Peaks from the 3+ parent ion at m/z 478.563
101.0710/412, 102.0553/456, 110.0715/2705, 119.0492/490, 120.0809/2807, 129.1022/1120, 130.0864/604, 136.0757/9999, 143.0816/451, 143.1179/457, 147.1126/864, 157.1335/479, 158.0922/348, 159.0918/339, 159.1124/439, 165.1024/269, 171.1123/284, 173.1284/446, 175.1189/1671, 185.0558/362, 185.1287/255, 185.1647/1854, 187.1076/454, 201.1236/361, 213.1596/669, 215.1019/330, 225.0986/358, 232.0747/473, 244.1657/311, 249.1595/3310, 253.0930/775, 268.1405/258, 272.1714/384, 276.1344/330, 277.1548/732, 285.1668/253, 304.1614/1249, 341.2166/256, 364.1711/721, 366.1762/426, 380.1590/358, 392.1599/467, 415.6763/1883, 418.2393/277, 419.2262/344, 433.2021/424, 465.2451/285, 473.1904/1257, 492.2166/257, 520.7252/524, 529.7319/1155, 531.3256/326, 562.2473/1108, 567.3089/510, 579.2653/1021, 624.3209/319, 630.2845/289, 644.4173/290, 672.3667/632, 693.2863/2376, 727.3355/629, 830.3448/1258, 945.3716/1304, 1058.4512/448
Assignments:
175.12	y1 +R
304.16	y2 +E
433.20	y3 +E
562.25	y4 +E
693.29	y5 +M
830.34	y6 +H
415.68	y6^2+
945.37	y7 +D
473.19	y7^2+
1058.45	y8 +L
529.73	y8^2+
579.27	y9^2+ +V
277.15	b2 +YL
630.28	b10^2+
158.09	y1-NH3
520.73	y8-H2O^2+
249.16	a2
185.16	int LV-CO
213.16	int LV
225.10	int DH-CO
253.09	int DH
366.18	int LDH
465.25	int VLDH
102.06	imm. E
110.07	imm. H
136.08	imm. Y
ID: YLVLDHMEEER, 0.99
Elemental formula: C62H96N16O21S | Theoretical neutral mass: 1432.6657 Da | Cleavages seen: 9 of 10 | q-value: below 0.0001 | Measured neutral mass: 1432.667 Da

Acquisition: Taxonomy: Drosophila melanogaster. Digestion: trypsin. Spectra were recorded on Q Exactive using HCD fragmentation.